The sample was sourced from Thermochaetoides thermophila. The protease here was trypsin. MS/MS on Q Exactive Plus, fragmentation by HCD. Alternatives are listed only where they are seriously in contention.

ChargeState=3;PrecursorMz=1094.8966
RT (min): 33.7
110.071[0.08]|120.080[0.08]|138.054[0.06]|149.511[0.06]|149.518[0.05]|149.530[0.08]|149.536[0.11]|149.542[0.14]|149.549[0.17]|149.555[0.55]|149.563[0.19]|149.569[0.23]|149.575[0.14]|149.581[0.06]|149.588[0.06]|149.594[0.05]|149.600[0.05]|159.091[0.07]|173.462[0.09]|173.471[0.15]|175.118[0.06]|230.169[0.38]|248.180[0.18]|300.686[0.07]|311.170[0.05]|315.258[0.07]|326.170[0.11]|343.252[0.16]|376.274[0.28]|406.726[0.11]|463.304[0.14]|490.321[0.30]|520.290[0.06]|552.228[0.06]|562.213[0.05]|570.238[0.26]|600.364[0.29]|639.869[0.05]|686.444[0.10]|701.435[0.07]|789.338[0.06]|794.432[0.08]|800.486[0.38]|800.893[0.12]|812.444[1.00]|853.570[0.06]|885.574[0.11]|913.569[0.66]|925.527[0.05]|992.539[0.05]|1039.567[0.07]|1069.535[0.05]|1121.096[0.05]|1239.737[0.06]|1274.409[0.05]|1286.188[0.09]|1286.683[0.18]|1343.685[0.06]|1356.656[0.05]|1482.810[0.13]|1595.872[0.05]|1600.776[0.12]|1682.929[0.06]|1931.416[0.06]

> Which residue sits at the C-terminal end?
K (lysine).

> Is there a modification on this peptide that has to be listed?
Yes. Reportable: a TMT 6/10/11-plex tag on the N-terminus and a TMT 6/10/11-plex tag on K25.

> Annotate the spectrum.
376.274: y(1)+ +K[TMT6plex], 463.304: y(2)+ +S, 600.364: y(3)+ +H, 300.686: y(3)++, 812.444: y(5)+ +PD, 406.726: y(5)++, 925.527: y(6)+ +I, 1039.567: y(7)+ +N, 520.290: y(7)++, 1356.656: y(10)+ +SDD, 1600.776: y(12)+ +PF, 800.893: y(12)++, 343.252: b(1)+ +[TMT6plex]-L, 490.321: b(2)+ +F, 686.444: b(4)+ +PV, 800.486: b(5)+ +N, 913.569: b(6)+ +L, 1482.810: b(11)+, 1595.872: b(12)+ +I, 1682.929: b(13)+ +S, 794.432: y(5)-H2O+, 315.258: a(1)+, 885.574: a(6)+, 311.170: int. PVN, 326.170: int. PLD, 562.213: int. PFSDD, 570.238: int. PLDED, 110.071: imm H, 120.080: imm F, 230.169: whole tag

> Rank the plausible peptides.
1. [TMT6plex]-LFPVNLPLDEDISPFSDDNIPDHSK[TMT6plex], very strong

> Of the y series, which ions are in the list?
y1, y2, y3, y5, y6, y7, y10 and y12.